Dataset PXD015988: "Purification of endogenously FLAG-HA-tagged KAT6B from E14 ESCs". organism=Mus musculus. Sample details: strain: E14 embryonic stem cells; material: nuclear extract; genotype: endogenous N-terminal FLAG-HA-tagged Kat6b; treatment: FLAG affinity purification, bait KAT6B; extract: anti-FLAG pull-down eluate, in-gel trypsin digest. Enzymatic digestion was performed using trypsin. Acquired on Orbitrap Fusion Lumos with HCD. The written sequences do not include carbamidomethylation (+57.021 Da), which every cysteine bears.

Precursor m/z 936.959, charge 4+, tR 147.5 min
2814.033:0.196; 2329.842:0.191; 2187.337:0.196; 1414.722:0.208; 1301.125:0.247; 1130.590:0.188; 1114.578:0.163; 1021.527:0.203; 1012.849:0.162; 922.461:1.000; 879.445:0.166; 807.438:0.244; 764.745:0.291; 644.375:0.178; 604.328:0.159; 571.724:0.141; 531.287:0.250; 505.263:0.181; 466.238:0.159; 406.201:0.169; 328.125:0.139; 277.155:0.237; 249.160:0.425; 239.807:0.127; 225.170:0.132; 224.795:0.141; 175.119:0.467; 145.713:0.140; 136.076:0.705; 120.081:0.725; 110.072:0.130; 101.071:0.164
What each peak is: 175.119 y1 +R, 531.287 y4 +NEL, 644.375 y5 +L, 807.438 y6 +Y, 922.461 y7 +D, 1021.527 y8 +V, 277.155 b2 +YL, 406.201 b3 +E, 505.263 b4 +V, 604.328 b5 +V, 249.160 a2, 101.071 Imm-Q, 120.081 Imm-F, 136.076 Imm-Y
Interpretation: YLEVVLNTLQQASQAQVDKSDFDMVDYLNELR [fairly confident, 90%]
PTMs: none
Elemental formula: C164H258N42O56S
Protein match: Importin subunit beta-1 (Kpnb1, P70168)
Residues: 731-762
Taxon: Mus musculus
Order not fixed by the main ion series: Y1-L2, L6-M24, N29-L31